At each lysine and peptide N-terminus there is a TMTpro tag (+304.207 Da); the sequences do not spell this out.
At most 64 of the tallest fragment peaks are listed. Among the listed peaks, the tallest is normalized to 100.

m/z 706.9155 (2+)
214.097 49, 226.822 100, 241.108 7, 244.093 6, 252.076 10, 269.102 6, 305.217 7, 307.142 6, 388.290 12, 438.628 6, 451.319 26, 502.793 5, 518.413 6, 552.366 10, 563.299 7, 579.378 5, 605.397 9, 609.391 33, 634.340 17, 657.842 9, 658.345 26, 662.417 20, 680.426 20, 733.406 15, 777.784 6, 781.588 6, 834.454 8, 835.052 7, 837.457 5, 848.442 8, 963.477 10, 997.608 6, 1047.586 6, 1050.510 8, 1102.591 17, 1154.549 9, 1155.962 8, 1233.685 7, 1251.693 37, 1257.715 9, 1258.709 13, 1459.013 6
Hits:
- EEAVTQK (very likely, 95%)
PTMs: only the fixed ones | Monoisotopic mass: 1411.8168 Da | Intensity explained: 20% | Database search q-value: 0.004 | Precursor neutral mass: 1411.816 Da | Order not fixed by the main ion series: E1-E2
Peak identities: y1 (451.32); b2 (563.30); y2 (579.38); b3 (634.34); y3-H2O (662.42); y3 (680.43); b4 (733.41); b5 (834.45)

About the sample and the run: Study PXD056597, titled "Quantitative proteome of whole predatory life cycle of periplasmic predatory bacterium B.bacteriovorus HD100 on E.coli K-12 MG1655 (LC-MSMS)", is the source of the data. The sample was taken from Bdellovibrio bacteriovorus HD100. Sample details: strain: HD100 and K-12 MG1655; material: cell pellet; genotype: wild type; medium: Ca/HEPES buffer. The peptides come from proteins digested with trypsin. Data acquired on Orbitrap Fusion Lumos.